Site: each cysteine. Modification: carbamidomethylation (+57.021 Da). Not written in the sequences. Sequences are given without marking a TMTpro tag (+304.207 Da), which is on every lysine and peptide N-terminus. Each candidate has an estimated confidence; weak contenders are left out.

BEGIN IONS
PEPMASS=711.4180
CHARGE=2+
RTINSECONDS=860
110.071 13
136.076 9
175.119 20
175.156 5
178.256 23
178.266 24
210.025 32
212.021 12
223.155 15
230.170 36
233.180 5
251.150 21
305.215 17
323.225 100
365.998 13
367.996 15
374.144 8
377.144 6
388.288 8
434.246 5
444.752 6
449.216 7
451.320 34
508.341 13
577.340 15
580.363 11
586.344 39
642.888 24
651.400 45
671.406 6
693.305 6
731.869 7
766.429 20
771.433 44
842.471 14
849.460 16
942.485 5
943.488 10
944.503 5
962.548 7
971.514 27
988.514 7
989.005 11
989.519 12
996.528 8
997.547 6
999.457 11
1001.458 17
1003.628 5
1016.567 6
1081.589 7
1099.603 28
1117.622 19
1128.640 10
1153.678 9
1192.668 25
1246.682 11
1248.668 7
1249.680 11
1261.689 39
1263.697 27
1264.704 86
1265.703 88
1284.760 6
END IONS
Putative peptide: ELHSAEK (0.75)
Peak assignments:
y(3)+: 651.400
b(4)+: 771.433
y(1)+: 451.320
b(6)+: 971.514
cleaved tag: 305.215
b(5)+: 842.471
immonium H: 110.071
y(2)+: 580.363

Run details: Species: Mus musculus. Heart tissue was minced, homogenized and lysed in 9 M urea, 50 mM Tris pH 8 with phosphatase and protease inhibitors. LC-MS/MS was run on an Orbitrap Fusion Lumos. Experimental condition: material: heart. The digestion used trypsin. The fragmentation method was HCD, and the measurements were made on Orbitrap Fusion Lumos.